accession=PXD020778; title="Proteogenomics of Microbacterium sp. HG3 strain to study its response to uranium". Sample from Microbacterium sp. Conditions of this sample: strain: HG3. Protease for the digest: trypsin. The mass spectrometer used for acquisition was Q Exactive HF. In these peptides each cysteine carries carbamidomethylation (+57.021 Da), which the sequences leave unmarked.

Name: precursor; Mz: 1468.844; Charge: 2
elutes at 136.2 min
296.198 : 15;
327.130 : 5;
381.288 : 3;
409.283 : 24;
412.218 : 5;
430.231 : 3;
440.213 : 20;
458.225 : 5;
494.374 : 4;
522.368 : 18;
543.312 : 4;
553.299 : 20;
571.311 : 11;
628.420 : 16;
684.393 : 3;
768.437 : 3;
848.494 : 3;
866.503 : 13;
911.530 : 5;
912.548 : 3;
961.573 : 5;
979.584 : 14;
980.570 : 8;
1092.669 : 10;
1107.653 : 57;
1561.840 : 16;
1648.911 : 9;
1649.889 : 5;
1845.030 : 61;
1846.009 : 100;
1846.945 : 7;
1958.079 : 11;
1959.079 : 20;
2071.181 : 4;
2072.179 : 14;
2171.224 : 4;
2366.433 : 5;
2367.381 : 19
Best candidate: EGTGILPVVLLPVSPELDPVPADLQIVR, probability 0.90
Calculated mass: 2935.6634 Da; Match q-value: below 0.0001; Stretches of unproven order: E1-I5, P7-V9, P12-V13, P15-D18, P19-V20, P21-D23, L24-R28
Peaks accounted for: 296.198 [int. PVV], 327.130 [b4-H2O], 409.283 [int. LPVV], 430.231 [a5], 440.213 [b5-H2O], 458.225 [b5], 522.368 [int. PVVLL], 543.312 [a6], 553.299 [b6-H2O], 571.311 [b6], 628.420 [y5], 848.494 [b9-H2O], 866.503 [b9], 911.530 [y8], 961.573 [b10-H2O], 979.584 [b10], 1092.669 [b11], 1107.653 [y10], 1561.840 [y14], 1648.911 [y15], 1845.030 [y17], 1958.079 [y18], 1959.079 [y18 isotope], 2071.181 [y19]